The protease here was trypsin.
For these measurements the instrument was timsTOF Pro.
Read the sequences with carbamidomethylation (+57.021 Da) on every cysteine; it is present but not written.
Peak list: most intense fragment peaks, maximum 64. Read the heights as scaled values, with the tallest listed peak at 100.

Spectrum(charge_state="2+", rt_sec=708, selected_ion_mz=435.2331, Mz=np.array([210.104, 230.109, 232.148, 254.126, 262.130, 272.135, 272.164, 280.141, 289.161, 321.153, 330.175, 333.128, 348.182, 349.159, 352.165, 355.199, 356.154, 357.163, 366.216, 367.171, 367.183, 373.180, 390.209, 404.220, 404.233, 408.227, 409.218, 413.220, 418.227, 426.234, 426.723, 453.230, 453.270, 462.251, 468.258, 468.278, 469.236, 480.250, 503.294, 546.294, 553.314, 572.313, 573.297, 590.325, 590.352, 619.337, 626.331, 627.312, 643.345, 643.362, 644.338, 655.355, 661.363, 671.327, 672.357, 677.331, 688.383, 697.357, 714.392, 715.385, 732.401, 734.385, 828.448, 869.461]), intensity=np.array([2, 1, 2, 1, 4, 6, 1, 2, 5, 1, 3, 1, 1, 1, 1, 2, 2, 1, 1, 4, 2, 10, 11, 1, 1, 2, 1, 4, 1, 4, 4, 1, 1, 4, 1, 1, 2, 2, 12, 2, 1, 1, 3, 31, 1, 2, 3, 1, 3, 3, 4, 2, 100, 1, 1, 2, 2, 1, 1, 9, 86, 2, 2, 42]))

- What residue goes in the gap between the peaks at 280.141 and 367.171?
  Taking the difference yields 87.030, in agreement with serine (S), residue mass 87.032.

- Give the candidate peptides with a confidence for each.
  HAASLTGGR
Posterior probability: 99%

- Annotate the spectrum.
  262.130 b3-18 | 272.135 y3-17 | 280.141 b3 | 289.161 y3 | 349.159 b4-18 | 367.171 b4 | 373.180 y4-17 | 390.209 y4 | 426.723 prec-17^2+ | 462.251 b5-18 | 480.250 b5 | 503.294 y5 | 572.313 y6-18 | 573.297 y6-17 | 590.325 y6 | 643.345 y7-18 | 644.338 y7-17 | 661.363 y7 | 677.331 b8-18 | 714.392 y8-18 | 732.401 y8 | 869.461 prec